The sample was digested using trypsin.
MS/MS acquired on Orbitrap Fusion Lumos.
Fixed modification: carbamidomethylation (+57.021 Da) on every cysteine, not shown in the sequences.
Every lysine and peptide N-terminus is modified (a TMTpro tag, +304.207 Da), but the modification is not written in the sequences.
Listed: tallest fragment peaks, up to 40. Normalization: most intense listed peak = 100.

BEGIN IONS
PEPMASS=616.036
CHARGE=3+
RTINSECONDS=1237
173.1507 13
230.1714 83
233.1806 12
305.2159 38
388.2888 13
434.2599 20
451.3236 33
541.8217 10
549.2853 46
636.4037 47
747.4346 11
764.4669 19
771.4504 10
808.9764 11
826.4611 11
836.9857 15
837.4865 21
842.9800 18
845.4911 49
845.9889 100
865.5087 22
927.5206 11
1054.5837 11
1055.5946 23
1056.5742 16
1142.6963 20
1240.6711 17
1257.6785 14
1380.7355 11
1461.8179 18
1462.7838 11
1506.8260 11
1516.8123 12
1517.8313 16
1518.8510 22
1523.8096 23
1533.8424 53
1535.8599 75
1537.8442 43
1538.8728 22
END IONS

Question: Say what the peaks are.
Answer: y1 451.3236, y3 636.4037, y4 764.4669, y5 865.5087, b1 434.2599, b2 549.2853, b4 2+ 541.8217, y4-NH3 747.4346, tag ion 305.2159

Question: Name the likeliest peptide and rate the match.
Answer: EDKTQGQK (prob. 0.99)

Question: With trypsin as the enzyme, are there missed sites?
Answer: 1 (after K3).

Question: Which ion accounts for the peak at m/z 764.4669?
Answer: m/z 764.4669, ion y4, the last 4 residues (QGQK), charge 1+.

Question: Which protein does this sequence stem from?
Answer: Microtubule-associated protein 1A (Map1a, Q9QYR6), residues 1553 to 1560.